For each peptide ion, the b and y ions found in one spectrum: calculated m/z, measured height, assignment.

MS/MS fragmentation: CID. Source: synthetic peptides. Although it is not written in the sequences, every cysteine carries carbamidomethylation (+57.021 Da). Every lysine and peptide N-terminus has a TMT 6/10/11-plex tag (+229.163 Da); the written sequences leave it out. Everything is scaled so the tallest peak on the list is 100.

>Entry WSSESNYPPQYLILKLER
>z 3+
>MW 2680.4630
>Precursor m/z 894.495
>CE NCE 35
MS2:
{304.1616, 1}(y(2)) {387.7554, 3}(y(4)++) {416.2495, 6}(b(1)) {417.2456, 3}(y(3)) {444.2974, 2}(y(5)++)
{500.8394, 2}(y(6)++) {503.2816, 4}(b(2)) {557.3815, 2}(y(7)++) {590.3136, 4}(b(3)) {638.9131, 5}(y(8)++)
{702.9424, 4}(y(9)++) {719.3562, 14}(b(4)) {751.4688, 16}(y(10)++) {774.5035, 8}(y(4)) {799.9952, 100}(y(11)++)
{806.3882, 9}(b(5)) {881.5269, 5}(y(12)++) {887.5876, 4}(y(5)) {920.4312, 37}(b(6)) {938.5483, 3}(y(13)++)
{982.0643, 12}(y(14)++) {1000.6716, 12}(y(6)) {1046.5857, 3}(y(15)++) {1083.4945, 53}(b(7)) {1090.1017, 8}(y(16)++)
{1113.7557, 11}(y(7)) {1133.1196, 3}(b(15)++) {1133.6177, 22}(y(17)++) {1180.5472, 2}(b(8)) {1189.6616, 5}(b(16)++)
{1254.1830, 31}(b(17)++) {1276.8190, 9}(y(8)) {1277.6000, 6}(b(9)) {1404.8776, 3}(y(9)) {1405.6586, 3}(b(10))
{1501.9304, 16}(y(10)) {1598.9832, 13}(y(11))

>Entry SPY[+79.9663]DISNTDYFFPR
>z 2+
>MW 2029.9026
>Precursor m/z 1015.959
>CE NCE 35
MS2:
{317.2022, 17}(b(1)) {419.2401, 11}(y(3)) {473.2269, 2}(y(7)++) {566.3085, 5}(y(4)) {630.3064, 1}(y(10)++)
{657.2847, 3}(b(3)) {729.3719, 100}(y(5)) {772.3116, 31}(b(4)) {809.3347, 3}(y(12)++) {844.3988, 12}(y(6))
{857.8611, 8}(y(13)++) {885.3957, 10}(b(5)) {945.4465, 13}(y(7)) {972.4277, 13}(b(6)) {1059.4894, 6}(y(8))
{1086.4706, 7}(b(7)) {1146.5215, 17}(y(9)) {1187.5183, 3}(b(8)) {1259.6055, 59}(y(10)) {1302.5453, 43}(b(9))
{1374.6324, 3}(y(11)) {1465.6085, 3}(b(10)) {1612.6770, 6}(b(11)) {1617.6621, 4}(y(12)) {1714.7148, 49}(y(13))
{1759.7454, 8}(b(12)) {1856.7982, 4}(b(13))

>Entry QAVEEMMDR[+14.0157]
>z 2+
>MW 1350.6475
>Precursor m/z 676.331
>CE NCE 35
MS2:
{189.1346, 3}(y(1)) {304.1616, 2}(y(2)) {358.2288, 26}(b(1)) {412.6675, 1}(y(6)++) {429.2659, 22}(b(2))
{435.2020, 2}(y(3)) {497.7202, 3}(y(8)++) {528.3343, 29}(b(3)) {566.2425, 34}(y(4)) {657.3769, 39}(b(4))
{695.2851, 19}(y(5)) {786.4195, 43}(b(5)) {824.3277, 23}(y(6)) {917.4600, 26}(b(6)) {923.3961, 22}(y(7))
{994.4332, 51}(y(8)) {1048.5005, 14}(b(7)) {1163.5275, 100}(b(8))